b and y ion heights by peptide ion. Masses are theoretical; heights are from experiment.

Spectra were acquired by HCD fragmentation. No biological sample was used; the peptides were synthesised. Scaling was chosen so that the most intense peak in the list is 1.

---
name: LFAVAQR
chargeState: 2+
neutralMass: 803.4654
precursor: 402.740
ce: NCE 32
peak_mz: [175.119,261.160,303.178,544.320,691.389]
I: [1.000,0.042,0.063,0.463,0.274]
ion: ["y1","b2","y2","y5","y6"]

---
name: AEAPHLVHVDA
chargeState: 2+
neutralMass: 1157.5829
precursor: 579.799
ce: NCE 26
peak_mz: [201.087,205.082,272.124,304.150,395.714,428.227,441.209,444.240,477.761,479.759,506.236,535.275,540.278,544.280,619.320,653.362,718.388,790.421,855.447,887.473,954.516,958.510]
I: [0.580,0.130,0.210,0.120,0.250,0.840,0.220,1.000,0.460,0.740,0.070,0.720,0.140,0.210,0.110,0.110,0.210,0.130,0.470,0.530,0.050,0.190]
ion: ["b2","y2","b3","y3","y7^2+","b8^2+","y4","y8^2+","b9^2+","y9^2+","b5","b10^2+","y5","y10^2+","b6","y6","b7","y7","b8","y8","b9","y9"]

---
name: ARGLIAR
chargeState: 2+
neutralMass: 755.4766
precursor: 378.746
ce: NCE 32
peak_mz: [175.119,228.146,246.156,343.227,359.240,398.251,472.324,511.335,529.346,582.372]
I: [1.000,0.060,0.070,0.090,0.140,0.250,0.090,0.330,0.910,0.210]
ion: ["y1","b2","y2","y6^2+","y3","b4","y4","b5","y5","b6"]